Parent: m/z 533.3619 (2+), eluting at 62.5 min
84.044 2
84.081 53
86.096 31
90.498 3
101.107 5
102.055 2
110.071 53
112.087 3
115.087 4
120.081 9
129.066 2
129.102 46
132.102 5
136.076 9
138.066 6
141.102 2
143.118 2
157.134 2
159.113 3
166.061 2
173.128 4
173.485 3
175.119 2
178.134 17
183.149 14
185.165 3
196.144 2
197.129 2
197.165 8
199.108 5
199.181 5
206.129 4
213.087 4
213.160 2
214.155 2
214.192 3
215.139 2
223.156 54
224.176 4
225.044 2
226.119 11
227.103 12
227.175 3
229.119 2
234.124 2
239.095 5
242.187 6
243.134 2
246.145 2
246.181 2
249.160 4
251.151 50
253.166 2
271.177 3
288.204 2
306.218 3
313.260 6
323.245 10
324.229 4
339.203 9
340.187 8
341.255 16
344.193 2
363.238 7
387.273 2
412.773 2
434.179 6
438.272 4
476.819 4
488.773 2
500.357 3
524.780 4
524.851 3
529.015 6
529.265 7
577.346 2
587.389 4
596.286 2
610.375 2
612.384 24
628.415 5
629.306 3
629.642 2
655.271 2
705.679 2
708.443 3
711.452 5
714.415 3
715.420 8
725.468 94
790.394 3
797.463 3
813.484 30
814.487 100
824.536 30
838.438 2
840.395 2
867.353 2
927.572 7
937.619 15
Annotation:
y1 +I 132.102
y2 +R 288.204
y3 +V 387.273
y4 +L 500.357
y5 +Q 628.415
y6 +P 725.468
y6++ 363.238
y7 +V 824.536
y7++ 412.773
y8 +L 937.619
b2 +KL 242.187
b3 +V 341.255
y2-NH3 271.177
y6-NH3 708.443
b2-H2O 224.176
b3-H2O 323.245
b3-NH3 324.229
a1 101.107
a2 214.192
a3 313.260
parent-NH3++ 524.851
internal PQL 339.203
internal LVPQ 438.272
Q-NH3 immonium 84.044
K-NH3 immonium 84.081
L/I immonium 86.096
R-NH3 immonium 112.087
Shortlist:
#1 KLVPQLVRI, probability 99%
Calculated mass: 1064.7070 Da; Precursor error: +2.1 ppm; Explained intensity: 35%; Bonds covered: 8 of 8; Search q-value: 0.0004; Protein match: AP-1 complex subunit gamma-1 (AP1G1, O43747); Protein positions: 214-222; Protein's organism: Homo sapiens; Observed mass: 1064.709 Da; Order not shown by the fragments: none

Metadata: Material from Homo sapiens was analysed. Experimental condition: run type: fraction series; strain: SK-N-MC expressing HLA-A*02:01; material: cells; health: Ewing sarcoma; treatment: interferon gamma; dose: 100 IU/mL; time: 24 h; extract: HLA class I peptides (bb7.2 immunoprecipitation); fraction: 4. No protease digestion was performed before the peptides were measured. Instrument: Orbitrap Fusion, HCD.